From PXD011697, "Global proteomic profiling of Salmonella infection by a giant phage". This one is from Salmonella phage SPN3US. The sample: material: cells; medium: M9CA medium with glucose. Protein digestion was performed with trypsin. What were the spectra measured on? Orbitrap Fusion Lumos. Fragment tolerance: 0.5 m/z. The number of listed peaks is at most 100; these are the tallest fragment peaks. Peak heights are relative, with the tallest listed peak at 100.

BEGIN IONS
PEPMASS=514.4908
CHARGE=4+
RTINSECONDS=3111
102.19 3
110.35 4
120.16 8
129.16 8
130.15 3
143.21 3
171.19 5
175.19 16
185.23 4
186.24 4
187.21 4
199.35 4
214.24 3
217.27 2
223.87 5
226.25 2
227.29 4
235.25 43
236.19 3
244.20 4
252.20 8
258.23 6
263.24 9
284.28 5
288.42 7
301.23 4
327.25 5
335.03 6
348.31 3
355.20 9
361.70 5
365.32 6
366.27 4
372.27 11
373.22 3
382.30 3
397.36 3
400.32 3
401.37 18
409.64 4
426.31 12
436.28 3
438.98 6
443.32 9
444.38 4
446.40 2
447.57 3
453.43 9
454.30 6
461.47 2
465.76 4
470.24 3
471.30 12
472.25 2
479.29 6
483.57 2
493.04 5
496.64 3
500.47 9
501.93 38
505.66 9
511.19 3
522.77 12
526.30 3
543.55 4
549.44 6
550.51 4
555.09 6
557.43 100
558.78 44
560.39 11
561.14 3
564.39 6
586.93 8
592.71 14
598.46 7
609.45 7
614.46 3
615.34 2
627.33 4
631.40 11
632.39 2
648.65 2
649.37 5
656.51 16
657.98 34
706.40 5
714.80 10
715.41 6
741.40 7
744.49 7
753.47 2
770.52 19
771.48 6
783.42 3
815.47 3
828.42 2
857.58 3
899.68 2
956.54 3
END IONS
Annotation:
120.16,Imm-F
175.19,y1
235.25,a2
263.24,b2
446.40,y3
453.43,y7 2+
501.93,y8 2+
522.77,y13 3+
558.78,y9 2+
627.33,b5
657.98,y11 2+
714.80,y12 2+
741.40,b6
Best hit: DFLNHNPTNPSWADRDR (almost certain, 99%)
Elemental formula: C88H127N29O29
Theoretical neutral mass: 2053.9354 Da
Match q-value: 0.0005
Observed mass: 2053.934 Da